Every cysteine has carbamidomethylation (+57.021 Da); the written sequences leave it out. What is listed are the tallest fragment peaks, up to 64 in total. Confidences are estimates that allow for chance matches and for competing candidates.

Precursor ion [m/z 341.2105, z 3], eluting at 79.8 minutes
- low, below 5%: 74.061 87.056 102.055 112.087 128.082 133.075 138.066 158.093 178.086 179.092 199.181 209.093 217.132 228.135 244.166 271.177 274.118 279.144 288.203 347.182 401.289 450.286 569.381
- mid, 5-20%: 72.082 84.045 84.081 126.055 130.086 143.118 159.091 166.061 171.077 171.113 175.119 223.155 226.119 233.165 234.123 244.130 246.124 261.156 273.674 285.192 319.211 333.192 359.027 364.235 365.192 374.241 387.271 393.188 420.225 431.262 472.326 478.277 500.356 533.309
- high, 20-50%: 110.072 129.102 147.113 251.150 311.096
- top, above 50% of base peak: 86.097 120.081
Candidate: IHLNIGLNK
Assignment confidence: almost certain, 99%
PTMs: none
Calculated mass: 1020.6080 Da
Precursor mass error: +1.6 ppm
Matched intensity: 52%
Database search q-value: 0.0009
Protein: Dynein heavy chain, cytoplasmic (dhc-1, Q19020)
Precursor neutral mass: 1020.610 Da
Residues the ladder does not order: I1-H2
Explained peaks: {"imm(L/I)": 86.097, "imm(H)": 110.072, "b2": 251.150, "y1": 147.113, "y1-H2O": 129.102, "y2": 261.156, "y4": 431.262, "b3": 364.235, "b4": 478.277, "imm(K-NH3)": 84.081, "y1-NH3": 130.086, "a2": 223.155, "int(IG-CO)": 143.118, "y2-NH3": 244.130, "y3": 374.241, "int(HLN)": 365.192, "int(IG)": 171.113, "imm(N)": 87.056, "y1++": 74.061, "int(LN)": 228.135, "a4": 450.286}

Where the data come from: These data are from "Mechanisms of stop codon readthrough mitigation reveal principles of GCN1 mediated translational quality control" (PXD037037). The study covers Caenorhabditis elegans and Homo sapiens. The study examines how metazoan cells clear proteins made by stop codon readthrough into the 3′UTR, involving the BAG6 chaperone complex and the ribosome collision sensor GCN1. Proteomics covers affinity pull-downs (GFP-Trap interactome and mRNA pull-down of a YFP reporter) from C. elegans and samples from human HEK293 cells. Enzyme used for proteolysis: trypsin. Precursors were fragmented using HCD; instrument: Q Exactive HF.